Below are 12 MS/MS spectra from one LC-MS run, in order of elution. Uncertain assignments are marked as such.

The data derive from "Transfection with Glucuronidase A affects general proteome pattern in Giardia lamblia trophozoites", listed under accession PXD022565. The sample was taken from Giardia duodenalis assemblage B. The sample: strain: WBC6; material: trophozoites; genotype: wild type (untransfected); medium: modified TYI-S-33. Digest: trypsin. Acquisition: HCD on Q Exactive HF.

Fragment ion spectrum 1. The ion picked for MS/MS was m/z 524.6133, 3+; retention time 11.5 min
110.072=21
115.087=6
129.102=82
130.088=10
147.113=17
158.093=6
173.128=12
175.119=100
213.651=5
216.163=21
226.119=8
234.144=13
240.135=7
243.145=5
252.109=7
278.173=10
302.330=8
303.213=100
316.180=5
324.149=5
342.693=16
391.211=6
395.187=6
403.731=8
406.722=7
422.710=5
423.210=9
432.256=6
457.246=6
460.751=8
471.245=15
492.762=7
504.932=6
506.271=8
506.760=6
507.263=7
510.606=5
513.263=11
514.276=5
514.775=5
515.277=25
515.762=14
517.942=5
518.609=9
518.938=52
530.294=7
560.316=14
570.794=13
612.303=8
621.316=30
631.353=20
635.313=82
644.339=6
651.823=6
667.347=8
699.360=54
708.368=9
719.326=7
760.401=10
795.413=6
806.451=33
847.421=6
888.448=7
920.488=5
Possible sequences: no peptide assigned

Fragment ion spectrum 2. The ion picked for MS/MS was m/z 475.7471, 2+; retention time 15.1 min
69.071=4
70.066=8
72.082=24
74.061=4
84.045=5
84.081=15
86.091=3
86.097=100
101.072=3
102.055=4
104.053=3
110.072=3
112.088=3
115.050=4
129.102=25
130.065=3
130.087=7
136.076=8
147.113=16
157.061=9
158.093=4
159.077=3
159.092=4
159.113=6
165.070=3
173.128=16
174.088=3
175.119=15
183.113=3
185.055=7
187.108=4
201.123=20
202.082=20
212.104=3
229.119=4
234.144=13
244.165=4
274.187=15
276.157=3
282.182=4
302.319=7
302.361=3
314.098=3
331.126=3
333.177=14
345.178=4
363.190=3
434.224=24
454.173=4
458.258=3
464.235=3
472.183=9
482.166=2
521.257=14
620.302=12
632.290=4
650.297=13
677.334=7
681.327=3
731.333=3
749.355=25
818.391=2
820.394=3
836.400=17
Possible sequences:
#1 ISVEGTESK with an M+1 precursor - 90%
Calculated monoisotopic mass: 948.4764 Da
Backbone bonds with an ion: 8 of 8
Stretches of unproven order: none
Ions assigned:
immonium V 72.082
immonium T 74.061
immonium E-18 84.045
immonium K-17 84.081
immonium L/I 86.097
immonium E 102.055
y1-18 129.102
y1-17 130.087
y1 147.113
int. GT 159.077
int. SV-28 159.113
a2 173.128
b2-18 183.113
int. SV 187.108
b2 201.123
int. VE 229.119
y2 234.144
b3-18 282.182
y3-18 345.178
y3 363.190
y4 464.235
y5 521.257
y6-18 632.290
y6 650.297
y8-18 818.391
y8 836.400

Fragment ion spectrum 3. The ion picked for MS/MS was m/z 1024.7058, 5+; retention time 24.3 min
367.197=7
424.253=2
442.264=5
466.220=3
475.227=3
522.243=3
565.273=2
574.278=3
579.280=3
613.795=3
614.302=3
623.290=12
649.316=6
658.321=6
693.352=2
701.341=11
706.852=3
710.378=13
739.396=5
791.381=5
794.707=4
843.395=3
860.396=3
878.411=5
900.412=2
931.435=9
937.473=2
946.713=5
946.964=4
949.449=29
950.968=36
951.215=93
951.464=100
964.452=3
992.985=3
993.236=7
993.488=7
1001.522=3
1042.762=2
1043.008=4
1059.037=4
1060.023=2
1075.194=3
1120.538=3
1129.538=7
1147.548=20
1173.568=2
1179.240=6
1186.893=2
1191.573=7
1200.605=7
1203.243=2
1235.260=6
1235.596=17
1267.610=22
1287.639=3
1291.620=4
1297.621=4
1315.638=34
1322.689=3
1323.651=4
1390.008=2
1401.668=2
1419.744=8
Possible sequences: unassigned

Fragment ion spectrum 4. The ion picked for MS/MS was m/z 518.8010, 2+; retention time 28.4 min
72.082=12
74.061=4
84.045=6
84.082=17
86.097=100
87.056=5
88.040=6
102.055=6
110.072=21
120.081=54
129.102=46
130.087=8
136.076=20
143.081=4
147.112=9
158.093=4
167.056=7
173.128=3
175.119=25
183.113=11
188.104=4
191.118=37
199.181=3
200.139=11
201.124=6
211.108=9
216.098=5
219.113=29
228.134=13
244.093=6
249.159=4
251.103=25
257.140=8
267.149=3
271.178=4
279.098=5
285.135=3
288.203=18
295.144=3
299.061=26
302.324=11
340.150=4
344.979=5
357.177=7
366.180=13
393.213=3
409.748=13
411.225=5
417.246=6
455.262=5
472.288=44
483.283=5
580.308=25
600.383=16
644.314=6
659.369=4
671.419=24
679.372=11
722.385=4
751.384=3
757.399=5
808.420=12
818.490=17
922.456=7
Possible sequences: unassigned

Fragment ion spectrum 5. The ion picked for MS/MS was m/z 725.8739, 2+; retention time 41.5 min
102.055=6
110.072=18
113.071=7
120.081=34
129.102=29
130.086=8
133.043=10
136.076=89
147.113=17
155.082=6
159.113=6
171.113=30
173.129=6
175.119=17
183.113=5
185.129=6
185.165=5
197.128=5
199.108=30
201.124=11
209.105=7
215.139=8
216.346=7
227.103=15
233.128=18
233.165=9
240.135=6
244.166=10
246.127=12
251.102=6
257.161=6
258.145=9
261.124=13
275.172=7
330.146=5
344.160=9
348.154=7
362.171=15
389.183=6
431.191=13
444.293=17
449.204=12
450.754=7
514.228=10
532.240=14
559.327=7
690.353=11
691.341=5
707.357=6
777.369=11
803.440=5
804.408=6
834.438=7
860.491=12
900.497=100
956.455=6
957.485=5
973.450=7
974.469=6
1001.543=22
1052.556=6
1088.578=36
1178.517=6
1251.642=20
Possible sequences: no confident match

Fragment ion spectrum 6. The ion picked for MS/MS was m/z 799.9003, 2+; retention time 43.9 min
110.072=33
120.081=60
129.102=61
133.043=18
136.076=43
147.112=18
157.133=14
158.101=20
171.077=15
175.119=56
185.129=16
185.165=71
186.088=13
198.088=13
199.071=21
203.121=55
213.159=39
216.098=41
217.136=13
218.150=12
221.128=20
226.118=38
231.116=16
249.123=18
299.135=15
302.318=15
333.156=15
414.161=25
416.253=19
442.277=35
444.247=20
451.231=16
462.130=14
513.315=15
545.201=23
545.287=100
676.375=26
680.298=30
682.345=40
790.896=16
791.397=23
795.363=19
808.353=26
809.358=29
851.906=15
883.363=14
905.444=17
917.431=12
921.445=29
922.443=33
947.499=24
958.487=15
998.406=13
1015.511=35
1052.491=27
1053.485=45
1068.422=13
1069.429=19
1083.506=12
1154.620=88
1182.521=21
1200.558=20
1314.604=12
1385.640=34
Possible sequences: no confident match

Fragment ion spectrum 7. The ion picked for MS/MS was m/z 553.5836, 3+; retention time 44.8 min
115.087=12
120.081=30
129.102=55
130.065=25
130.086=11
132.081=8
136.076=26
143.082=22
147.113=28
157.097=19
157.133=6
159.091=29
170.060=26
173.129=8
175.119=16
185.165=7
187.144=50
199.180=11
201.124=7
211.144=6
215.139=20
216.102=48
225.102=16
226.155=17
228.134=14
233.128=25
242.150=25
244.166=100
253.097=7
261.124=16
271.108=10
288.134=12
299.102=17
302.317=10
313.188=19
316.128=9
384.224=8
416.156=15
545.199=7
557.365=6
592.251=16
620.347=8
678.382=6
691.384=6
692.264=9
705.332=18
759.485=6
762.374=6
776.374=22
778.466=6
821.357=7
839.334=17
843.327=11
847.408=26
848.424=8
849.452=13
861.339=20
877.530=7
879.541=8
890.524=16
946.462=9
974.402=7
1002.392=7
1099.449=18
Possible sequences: no confident match

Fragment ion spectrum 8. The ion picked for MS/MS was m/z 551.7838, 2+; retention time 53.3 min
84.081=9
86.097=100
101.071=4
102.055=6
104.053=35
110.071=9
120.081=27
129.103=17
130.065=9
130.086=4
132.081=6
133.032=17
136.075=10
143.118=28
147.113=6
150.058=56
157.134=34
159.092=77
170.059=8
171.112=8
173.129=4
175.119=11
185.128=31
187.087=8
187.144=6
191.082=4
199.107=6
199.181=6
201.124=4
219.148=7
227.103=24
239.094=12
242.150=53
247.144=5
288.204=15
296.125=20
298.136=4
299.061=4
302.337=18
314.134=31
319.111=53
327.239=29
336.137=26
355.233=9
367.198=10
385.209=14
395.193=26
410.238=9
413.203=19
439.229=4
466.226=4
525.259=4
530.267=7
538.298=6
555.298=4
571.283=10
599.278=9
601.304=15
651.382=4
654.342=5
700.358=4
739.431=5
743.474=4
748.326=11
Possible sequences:
#1 ALGIPESVWM - 65%
Ions assigned:
immonium L/I 86.097
immonium E 102.055
immonium M 104.053
int. LG-28 143.118
y1 150.058
a2 157.134
immonium W 159.092
int. LG 171.112
b2 185.128
int. PE-28 199.107
int. PE 227.103
b3 242.150
int. PES-18 296.125
int. PES 314.134
a4 327.239
y2 336.137
b4 355.233
int. PESV 413.203
int. PESVW 599.278
y6 748.326

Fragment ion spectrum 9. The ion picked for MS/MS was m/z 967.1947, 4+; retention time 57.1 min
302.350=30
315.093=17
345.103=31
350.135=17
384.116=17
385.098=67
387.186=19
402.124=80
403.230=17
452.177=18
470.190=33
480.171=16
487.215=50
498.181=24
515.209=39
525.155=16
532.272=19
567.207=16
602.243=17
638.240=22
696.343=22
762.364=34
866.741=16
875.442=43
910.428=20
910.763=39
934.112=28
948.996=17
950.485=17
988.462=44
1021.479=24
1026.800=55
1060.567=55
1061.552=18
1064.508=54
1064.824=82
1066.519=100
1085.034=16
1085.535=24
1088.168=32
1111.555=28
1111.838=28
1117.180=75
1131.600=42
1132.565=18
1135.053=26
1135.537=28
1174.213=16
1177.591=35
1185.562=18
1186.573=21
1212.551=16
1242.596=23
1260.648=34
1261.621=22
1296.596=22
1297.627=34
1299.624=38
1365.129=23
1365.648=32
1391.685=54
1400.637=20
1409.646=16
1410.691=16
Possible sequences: unidentified

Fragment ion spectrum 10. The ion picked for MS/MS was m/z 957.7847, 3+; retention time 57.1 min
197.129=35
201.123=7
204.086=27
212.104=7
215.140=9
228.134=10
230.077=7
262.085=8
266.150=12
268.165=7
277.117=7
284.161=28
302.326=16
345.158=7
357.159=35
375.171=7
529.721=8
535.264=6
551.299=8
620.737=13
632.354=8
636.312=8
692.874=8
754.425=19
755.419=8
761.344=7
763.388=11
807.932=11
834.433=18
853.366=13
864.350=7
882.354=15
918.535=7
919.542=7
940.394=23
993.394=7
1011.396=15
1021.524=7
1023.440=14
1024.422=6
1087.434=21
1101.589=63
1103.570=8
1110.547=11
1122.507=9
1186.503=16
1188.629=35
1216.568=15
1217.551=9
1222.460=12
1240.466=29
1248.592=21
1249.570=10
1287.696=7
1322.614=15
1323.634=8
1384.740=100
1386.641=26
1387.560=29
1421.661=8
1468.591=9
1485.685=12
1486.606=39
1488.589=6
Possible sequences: no reliable match

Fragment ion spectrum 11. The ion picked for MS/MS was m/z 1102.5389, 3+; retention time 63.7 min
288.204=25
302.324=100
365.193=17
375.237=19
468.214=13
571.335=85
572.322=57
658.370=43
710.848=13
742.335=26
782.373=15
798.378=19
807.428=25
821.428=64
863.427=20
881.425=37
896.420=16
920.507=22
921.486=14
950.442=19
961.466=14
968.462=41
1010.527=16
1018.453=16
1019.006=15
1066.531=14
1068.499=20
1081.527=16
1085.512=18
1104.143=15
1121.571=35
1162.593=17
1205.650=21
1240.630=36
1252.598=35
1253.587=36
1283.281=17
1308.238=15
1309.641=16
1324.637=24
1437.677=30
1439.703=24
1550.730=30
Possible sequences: no confident match

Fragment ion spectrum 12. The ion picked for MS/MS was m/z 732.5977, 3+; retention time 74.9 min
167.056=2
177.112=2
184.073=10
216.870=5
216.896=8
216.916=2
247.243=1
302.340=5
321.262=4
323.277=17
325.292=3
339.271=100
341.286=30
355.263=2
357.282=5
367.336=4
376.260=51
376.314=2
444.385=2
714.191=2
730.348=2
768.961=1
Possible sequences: unassigned